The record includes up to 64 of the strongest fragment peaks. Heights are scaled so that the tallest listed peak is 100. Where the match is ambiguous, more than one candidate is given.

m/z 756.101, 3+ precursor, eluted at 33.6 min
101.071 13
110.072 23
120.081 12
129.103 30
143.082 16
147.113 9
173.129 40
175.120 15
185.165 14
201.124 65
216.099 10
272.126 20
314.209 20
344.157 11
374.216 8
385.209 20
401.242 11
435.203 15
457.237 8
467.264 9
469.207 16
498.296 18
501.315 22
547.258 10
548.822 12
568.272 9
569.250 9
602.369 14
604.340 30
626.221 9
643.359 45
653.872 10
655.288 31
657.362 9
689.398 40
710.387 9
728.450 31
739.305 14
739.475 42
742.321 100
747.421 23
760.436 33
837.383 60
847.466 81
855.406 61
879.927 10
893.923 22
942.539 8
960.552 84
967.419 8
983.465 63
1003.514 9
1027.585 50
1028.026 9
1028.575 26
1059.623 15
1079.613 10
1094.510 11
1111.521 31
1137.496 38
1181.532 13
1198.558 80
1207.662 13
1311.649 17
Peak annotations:
| m/z | ion |
|---|---|
| 101.071 | imm Q |
| 143.082 | b2 |
| 175.120 | y1 |
| 272.126 | b3 |
| 385.209 | b4 |
| 469.207 | int PENQ |
| 498.296 | b5 |
| 501.315 | y5 |
| 568.272 | int PENQV |
| 602.369 | y6 |
| 604.340 | b11^2 |
| 653.872 | b12^2 |
| 689.398 | y7 |
| 739.475 | b7 |
| 760.436 | y8 |
| 847.466 | y9 |
| 942.539 | y10-H2O |
| 960.552 | y10 |
| 1059.623 | y11 |
| 1079.613 | b10 |
| 1207.662 | b11 |
Candidate sequences:
- AAELLKIPENQVLSASTGVIGR | 99%
Modified residues: none | Chemical formula: C99H172N28O32 | Matched intensity: 33% | Bonds covered: 14 of 21 | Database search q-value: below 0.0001 | Protein match: Glutamate N-acetyltransferase (argJ, P62065) | Residues: 96-117 | Observed mass: 2265.281 Da | Residues whose order the peaks leave open: K6-I7, P8-N10, G18-G21

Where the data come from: Species listed for the study: Nitratidesulfovibrio vulgaris str. Hildenborough and Methanococcus maripaludis S2. Proteins were subjected to digestion with trypsin. For these measurements the instrument was Orbitrap Exploris 480 and fragmentation was done by HCD.